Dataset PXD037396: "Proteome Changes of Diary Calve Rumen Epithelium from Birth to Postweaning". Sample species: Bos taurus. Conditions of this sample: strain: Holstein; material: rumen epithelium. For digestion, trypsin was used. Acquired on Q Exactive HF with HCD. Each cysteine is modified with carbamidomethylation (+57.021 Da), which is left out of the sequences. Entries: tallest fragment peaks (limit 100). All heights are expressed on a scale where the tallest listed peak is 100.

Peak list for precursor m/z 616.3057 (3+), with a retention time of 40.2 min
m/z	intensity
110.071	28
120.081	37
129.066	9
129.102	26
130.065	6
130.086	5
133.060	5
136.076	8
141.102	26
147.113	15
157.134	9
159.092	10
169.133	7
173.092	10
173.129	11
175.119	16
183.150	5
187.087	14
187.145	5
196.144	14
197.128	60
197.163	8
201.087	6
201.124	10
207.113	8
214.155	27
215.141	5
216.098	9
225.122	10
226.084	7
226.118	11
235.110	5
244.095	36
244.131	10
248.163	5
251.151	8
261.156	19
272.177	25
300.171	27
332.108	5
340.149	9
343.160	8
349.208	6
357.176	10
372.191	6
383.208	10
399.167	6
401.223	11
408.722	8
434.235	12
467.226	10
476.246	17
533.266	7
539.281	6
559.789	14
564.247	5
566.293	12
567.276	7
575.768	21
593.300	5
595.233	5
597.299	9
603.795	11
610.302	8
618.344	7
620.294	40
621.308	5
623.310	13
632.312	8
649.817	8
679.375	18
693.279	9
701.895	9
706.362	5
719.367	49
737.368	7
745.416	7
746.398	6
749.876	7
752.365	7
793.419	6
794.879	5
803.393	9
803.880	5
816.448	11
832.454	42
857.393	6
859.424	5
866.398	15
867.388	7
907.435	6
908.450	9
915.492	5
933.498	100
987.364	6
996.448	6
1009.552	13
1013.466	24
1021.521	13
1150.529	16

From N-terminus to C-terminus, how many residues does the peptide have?
15 residues.

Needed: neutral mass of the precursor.
1845.895 Da, from (m/z − 1.00728) × 3.

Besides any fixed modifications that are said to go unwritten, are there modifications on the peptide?
No, nothing to report.

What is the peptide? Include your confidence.
QIDQVLHFNEFSQNK
Conf.: very strong

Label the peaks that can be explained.
m/z 110.07: Imm-H
m/z 120.08: Imm-F
m/z 129.10: y(1)-H2O
m/z 130.09: y(1)-NH3
m/z 147.11: y(1)
m/z 214.16: a(2)
m/z 225.12: b(2)-NH3
m/z 244.13: y(2)-NH3
m/z 261.16: y(2)
m/z 340.15: b(3)-NH3
m/z 343.16: int. DQV
m/z 357.18: b(3)
m/z 372.19: y(3)-NH3
m/z 408.72: b(7)-H2O(2+)
m/z 467.23: b(4)-H2O
m/z 476.25: y(4)
m/z 539.28: b(9)-H2O(2+)
m/z 566.29: b(5)-H2O
m/z 567.28: b(5)-NH3
m/z 575.77: y(9)(2+)
m/z 603.80: b(10)-H2O(2+)
m/z 610.30: p-H2O(3+)
m/z 623.31: y(5)
m/z 632.31: y(10)(2+)
m/z 679.38: b(6)-H2O
m/z 737.37: y(12)-NH3(2+)
m/z 752.37: y(6)
m/z 794.88: y(13)-NH3(2+)
m/z 803.39: y(13)(2+)
m/z 816.45: b(7)-H2O
m/z 866.40: y(7)
m/z 996.45: y(8)-NH3
m/z 1013.47: y(8)
m/z 1150.53: y(9)

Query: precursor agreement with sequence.
That is an error of -3.1 ppm, since the calculated m/z is 616.3076.

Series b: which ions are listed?
b3.

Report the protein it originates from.
Serpin family B member 12 (SERPINB12, E1BDF5), residues 53 to 67.